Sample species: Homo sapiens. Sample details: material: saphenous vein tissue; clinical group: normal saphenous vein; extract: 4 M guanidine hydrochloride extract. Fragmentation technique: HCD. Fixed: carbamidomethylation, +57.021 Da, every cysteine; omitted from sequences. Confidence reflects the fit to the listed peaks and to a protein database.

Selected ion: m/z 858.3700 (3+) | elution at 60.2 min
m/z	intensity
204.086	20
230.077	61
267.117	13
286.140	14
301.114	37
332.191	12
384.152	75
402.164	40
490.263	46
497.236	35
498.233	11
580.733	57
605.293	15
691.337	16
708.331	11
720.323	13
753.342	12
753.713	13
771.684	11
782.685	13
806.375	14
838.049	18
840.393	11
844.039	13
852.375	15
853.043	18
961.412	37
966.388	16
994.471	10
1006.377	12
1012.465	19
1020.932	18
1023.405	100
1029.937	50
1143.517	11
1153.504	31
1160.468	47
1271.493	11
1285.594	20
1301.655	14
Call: (+43.01)-DAATLHTSTAMAAQHGMDDDGTGQK
Assignment confidence: 99%
PTMs: carbamylation on the N-terminus
Chemical formula: C101H161N33O42S2
Calculated monoisotopic mass: 2572.0918 Da
Precursor mass error: -1.4 ppm
Matched intensity: 77%
Bonds covered: 17 of 24
Species: Homo sapiens
Precursor neutral mass: 2572.088 Da
Marked peaks:
* 332.191 = y3 +GQK
* 490.263 = y5 +GT
* 605.293 = y6 +D
* 720.323 = y7 +D
* 966.388 = y9 +MD
* 1023.405 = y10 +G
* 1160.468 = y11 +H
* 580.733 = y11++
* 961.412 = y19++
* 1029.937 = y20++ +H
* 230.077 = b2 +(+43.01)-DA
* 301.114 = b3 +A
* 402.164 = b4 +T
* 753.342 = b7 +LHT
* 840.393 = b8 +S
* 1012.465 = b10 +TA
* 1143.517 = b11 +M
* 1285.594 = b13 +AA
* 1006.377 = y10-NH3
* 1271.493 = y12-NH3
* 1020.932 = y20-H2O++
* 384.152 = b4-H2O
* 497.236 = b5-H2O
* 994.471 = b10-H2O
* 852.375 = p-H2O+++